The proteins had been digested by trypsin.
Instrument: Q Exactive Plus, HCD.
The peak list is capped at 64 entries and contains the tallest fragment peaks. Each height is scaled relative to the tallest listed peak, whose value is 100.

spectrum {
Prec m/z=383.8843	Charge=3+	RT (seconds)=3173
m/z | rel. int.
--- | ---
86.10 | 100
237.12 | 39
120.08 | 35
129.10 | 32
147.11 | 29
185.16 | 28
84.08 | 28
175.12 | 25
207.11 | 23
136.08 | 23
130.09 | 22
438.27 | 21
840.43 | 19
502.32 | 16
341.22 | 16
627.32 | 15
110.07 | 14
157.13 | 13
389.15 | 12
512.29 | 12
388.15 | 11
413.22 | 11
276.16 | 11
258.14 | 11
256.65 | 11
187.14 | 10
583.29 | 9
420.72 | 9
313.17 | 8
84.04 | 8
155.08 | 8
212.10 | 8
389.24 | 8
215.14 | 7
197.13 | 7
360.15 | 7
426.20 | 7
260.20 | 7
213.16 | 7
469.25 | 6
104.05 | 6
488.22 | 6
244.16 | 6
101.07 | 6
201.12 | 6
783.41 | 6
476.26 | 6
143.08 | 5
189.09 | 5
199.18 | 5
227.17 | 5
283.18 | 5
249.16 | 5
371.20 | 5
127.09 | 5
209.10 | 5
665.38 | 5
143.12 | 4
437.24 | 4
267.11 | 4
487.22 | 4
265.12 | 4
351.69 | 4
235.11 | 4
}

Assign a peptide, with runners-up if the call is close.
VLPGGVDVHTR (firm)

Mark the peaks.
immonium L/I = 86.10; a2 = 185.16; y1 = 175.12; y3(2+) = 207.11; y8 = 840.43; y5 = 627.32; immonium H = 110.07; y4 = 512.29; y3 = 413.22; y4(2+) = 256.65; y8(2+) = 420.72; y9(3+) = 313.17; int. PGG = 212.10; int. PGGVD = 426.20; b2 = 213.16; y9(2+) = 469.25; y7 = 783.41